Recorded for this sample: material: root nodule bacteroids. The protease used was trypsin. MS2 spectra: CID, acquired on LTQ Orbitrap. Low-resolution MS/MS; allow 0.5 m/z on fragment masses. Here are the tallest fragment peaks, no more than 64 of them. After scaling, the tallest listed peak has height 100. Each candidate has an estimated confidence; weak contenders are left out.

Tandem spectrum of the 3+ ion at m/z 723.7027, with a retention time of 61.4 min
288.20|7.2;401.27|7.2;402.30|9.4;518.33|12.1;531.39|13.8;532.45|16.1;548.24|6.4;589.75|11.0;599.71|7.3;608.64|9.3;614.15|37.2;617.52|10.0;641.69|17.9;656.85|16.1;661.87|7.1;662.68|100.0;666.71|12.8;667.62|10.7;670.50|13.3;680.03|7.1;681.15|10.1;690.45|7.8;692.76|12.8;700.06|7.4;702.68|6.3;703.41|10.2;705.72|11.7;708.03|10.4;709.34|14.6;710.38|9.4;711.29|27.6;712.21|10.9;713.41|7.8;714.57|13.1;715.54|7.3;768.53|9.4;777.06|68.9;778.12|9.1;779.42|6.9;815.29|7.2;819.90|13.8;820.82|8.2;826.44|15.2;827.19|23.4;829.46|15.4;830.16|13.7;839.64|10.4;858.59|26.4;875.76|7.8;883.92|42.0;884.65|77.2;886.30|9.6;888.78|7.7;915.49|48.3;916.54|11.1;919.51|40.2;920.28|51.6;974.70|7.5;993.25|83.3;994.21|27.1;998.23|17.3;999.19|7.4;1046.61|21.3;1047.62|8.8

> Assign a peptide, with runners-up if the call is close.
AIFADVDPNPNEKNLEAGVR 99%

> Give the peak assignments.
y4: 402.30
b5: 518.33
y5: 531.39
y16^3+: 589.75
y11^2+: 614.15
b6: 617.52
y12-H2O^2+: 661.87
y18^3+: 662.68
y14^2+: 777.06
b15^2+: 819.90
y15^2+: 826.44
b8: 829.46
y16^2+: 883.92
b16^2+: 884.65
y17^2+: 919.51
b17^2+: 920.28
y18^2+: 993.25
b19^2+: 998.23

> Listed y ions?
y4, y5, y11, y14, y15, y16, y17 and y18.

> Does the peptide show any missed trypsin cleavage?
1, namely after K13.